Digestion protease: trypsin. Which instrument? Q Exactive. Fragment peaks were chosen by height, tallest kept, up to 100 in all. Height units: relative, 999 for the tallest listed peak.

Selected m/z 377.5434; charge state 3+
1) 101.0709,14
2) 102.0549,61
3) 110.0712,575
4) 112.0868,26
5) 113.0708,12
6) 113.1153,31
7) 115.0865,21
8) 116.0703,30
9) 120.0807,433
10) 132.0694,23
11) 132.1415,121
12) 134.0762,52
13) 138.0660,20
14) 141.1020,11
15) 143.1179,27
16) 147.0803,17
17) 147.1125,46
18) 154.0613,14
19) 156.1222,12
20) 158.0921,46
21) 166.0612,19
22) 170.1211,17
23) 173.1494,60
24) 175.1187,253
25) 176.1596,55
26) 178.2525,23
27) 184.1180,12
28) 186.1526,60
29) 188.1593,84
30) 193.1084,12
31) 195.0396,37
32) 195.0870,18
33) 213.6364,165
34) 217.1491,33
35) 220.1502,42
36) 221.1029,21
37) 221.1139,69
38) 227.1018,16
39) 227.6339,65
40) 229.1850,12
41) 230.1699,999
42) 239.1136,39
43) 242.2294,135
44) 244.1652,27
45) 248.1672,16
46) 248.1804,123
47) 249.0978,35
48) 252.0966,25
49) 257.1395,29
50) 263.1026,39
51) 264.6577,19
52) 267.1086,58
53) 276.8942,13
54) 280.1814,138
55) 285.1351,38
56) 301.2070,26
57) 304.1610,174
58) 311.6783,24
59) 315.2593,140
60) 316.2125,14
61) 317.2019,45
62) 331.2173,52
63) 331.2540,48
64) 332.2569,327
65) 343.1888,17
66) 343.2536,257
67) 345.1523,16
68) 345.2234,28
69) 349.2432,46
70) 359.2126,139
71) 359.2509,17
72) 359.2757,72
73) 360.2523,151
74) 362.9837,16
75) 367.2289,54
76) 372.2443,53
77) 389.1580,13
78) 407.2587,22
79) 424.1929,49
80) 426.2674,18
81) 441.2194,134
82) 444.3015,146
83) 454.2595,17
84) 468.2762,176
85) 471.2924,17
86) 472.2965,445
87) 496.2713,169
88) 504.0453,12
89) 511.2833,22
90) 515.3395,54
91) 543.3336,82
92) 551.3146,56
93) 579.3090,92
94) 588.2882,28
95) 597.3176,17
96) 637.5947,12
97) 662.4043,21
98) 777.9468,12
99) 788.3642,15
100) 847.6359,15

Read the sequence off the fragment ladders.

The precursor's neutral mass is 1129.608 Da, given m/z 377.5434 and charge 3+.

From a start of water plus a proton (19.018), the y ions read from the C-terminal end:
y1 175.1187: +156.1009 = R
y2 304.1610: +129.0423 = E
y3 441.2194: +137.0584 = H
y4 588.2882: +147.0688 = F
y6 788.3642: +200.0760 = possibly A + E (order not shown)
The gap from the last y ion to the whole peptide (MH+) is 342.25, which corresponds to L/I with the terminal +229.16

b ladder, read from the N-terminal end, beginning with a proton (1.007):
b1 343.2536: +342.2463 = L/I with the terminal +229.16
b2 472.2965: +129.0429 = E
b3 543.3336: +71.0371 = A

The peptide assignment is [TMT6plex]-LEAFHER, for which the calculated mass is 1129.608 Da. Telling L from I takes more than these masses.

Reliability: almost certain
Labelled peaks:
tag ion 230.1699
imm H 110.0712
b2 472.2965
imm F 120.0807
b1 343.2536
y1 175.1187
y2 304.1610
a2 444.3015
a1 315.2593
y3 441.2194
b3 543.3336
y3²⁺ 221.1139
imm E 102.0549
a3 515.3395
y3-NH3 424.1929
y1-NH3 158.0921
y4 588.2882
imm R-NH3 112.0868
y6 788.3642